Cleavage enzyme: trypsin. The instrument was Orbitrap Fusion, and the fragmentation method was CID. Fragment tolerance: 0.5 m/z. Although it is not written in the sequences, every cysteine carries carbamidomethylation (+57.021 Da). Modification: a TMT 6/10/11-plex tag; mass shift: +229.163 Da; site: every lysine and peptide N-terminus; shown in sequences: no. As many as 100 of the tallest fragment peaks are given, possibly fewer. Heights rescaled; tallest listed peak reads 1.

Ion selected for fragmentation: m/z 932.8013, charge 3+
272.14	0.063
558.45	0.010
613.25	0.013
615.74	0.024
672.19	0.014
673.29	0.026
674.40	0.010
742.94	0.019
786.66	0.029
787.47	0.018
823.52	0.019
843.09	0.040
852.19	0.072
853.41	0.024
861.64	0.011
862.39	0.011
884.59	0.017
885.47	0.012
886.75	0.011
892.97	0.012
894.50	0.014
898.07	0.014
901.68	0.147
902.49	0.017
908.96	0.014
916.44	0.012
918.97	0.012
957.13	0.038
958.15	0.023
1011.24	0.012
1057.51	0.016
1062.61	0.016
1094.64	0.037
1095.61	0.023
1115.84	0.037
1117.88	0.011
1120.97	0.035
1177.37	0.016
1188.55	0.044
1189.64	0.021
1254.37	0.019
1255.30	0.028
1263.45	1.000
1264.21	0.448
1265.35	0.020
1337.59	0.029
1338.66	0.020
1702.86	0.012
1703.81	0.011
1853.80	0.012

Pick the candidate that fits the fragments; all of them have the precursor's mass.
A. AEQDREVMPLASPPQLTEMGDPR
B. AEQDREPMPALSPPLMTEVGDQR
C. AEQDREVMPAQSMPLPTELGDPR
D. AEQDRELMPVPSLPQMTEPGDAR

AEQDREVMPAQSMPLPTELGDPR, candidate C. How many b and y ions match? 9 for A, 5 for B, 19 for C and 5 for D.

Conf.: firm, 99%
Assigned peaks: 272.14 [y2], 673.29 [b4], 674.40 [b4 M+1], 786.66 [b12^2+], 843.09 [b13-18^2+], 852.19 [b13^2+], 957.13 [b15^2+], 1057.51 [b7], 1094.64 [y10], 1095.61 [y10 M+1], 1120.97 [b18^2+], 1188.55 [b8], 1189.64 [b8 M+1], 1263.45 [b21^2+], 1702.86 [b13], 1703.81 [b13 M+1]